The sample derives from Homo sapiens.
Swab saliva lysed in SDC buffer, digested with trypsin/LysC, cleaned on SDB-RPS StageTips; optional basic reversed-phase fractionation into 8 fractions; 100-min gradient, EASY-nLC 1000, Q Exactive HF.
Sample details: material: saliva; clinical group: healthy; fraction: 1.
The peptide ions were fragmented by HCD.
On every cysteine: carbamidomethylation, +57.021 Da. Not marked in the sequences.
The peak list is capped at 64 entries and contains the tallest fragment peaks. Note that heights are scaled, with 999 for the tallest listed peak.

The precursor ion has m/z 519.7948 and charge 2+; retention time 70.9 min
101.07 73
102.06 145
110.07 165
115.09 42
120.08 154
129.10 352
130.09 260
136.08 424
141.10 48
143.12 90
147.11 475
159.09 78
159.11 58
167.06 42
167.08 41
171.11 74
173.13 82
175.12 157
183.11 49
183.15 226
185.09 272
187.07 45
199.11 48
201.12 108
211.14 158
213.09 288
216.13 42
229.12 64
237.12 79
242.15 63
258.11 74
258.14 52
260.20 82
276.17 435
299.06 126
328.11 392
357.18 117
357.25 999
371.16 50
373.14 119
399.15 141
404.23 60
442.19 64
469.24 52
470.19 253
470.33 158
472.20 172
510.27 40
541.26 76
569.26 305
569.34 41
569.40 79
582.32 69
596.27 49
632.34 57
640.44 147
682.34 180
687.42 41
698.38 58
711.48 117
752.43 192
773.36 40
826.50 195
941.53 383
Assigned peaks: y1 147.11 | y2 260.20 | y3 357.25 | y4 470.33 | y5 569.40 | y6 640.44 | y7 711.48 | y8 826.50 | y9 941.53 | b2 213.09 | b3 328.11 | b4 399.15 | b5 470.19 | b6 569.26 | b7 682.34 | y1-18 129.10 | y1-17 130.09 | a2 185.09 | a4 371.16 | a5 442.19 | a6 541.26 | internal AV-28 143.12 | internal AV 171.11 | internal IP-28 183.15 | internal DA 187.07 | internal IP 211.14 | internal AAV 242.15 | internal DAA 258.11 | internal DAAV 357.18 | internal DDAA 373.14
Candidate peptides:
- PDDAAVIPIK, 0.99
Modified residues: none; Formula: C47H79N11O15; Calculated mass: 1037.5757 Da; Mass error: -0.6 ppm; Cleavages seen: 9 of 9; Protein: Prolactin-inducible protein (PIP, P12273); Position in protein: 124-133; Species: Homo sapiens